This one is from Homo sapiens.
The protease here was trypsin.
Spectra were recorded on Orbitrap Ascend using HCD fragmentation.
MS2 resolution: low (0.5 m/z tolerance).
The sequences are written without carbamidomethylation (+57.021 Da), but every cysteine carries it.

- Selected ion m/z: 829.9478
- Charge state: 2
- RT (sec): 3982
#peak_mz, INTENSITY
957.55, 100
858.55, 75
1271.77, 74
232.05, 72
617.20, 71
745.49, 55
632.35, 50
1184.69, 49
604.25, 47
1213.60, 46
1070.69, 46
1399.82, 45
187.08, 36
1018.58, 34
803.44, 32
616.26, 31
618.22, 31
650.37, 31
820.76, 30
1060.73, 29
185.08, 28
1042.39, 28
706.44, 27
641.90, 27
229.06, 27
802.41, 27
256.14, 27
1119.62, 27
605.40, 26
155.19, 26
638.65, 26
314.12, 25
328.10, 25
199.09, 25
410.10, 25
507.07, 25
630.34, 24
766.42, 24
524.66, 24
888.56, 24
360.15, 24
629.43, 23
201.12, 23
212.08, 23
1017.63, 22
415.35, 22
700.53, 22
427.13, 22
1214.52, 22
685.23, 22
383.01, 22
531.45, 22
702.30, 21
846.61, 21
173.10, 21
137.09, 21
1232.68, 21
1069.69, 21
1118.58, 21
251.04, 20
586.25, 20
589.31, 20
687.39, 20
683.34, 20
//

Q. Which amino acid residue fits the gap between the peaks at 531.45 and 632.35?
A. The residue mass of threonine (T) is 101.05, which matches the gap of 100.90.

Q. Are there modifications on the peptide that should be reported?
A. Yes, namely a heavy SILAC label on R14.

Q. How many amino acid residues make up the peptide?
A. Its length is 14 residues.

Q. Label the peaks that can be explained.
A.
185.08,y1 +R[+10.0083]
531.45,y4 +QAF
632.35,y5 +T
745.49,y6 +L
858.55,y7 +L
957.55,y8 +V
1070.69,y9 +I
1184.69,y10 +N
1271.77,y11 +S
1399.82,y12 +Q
700.53,y12++
589.31,b5
702.30,b6 +I
314.12,y2-H2O
685.23,b6-NH3
232.05,a2
360.15,a3

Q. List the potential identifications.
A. CVQSNIVLLTQAFR[+10.0083] [99%]

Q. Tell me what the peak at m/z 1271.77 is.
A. m/z 1271.77 represents y11, namely the last 11 residues (SNIVLLTQAFR), charge 1+.